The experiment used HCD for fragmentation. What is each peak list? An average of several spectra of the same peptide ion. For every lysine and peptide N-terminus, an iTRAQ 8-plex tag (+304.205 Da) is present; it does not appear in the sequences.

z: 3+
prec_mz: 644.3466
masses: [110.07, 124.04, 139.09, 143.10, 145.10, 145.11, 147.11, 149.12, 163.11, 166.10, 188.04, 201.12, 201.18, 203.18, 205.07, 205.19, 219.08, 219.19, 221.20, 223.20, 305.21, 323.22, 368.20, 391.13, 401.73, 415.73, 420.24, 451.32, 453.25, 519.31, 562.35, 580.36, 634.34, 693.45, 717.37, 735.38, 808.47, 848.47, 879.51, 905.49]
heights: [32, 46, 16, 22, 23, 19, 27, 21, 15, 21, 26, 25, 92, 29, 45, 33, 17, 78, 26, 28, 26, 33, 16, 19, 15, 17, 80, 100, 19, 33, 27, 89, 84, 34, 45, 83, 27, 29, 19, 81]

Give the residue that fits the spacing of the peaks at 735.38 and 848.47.
Here the gap is 113.09, a match for leucine or isoleucine (L/I) with its residue mass of 113.08.

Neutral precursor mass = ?
It comes to 1930.018 Da, via (m/z − 1.00728) × 3.

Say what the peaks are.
{"205.07": "int. GM(+15.99)", "219.08": "int. M(+15.99)A", "305.21": "cleaved tag", "391.13": "int. GM(+15.99)AD", "420.24": "b1", "451.32": "y1", "519.31": "b2", "562.35": "y2-H2O", "580.36": "y2", "634.34": "b3", "693.45": "y3", "717.37": "b4-H2O", "735.38": "b4", "808.47": "y4", "848.47": "b5", "879.51": "y5", "905.49": "b6"}

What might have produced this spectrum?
{"DVDTLGM(+15.99)ADIEK": "99%"}

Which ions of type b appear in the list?
b1, b2, b3, b4, b5 and b6.

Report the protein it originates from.
Dihydrolipoyllysine-residue succinyltransferase component of 2-oxoglutarate dehydrogenase complex (sucB, P0AFG6), residues 286 to 297.

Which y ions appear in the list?
y1, y2, y3, y4 and y5.

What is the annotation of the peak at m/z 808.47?
m/z 808.47 is identified as y4, representing the last 4 residues (DIEK), charge 1+.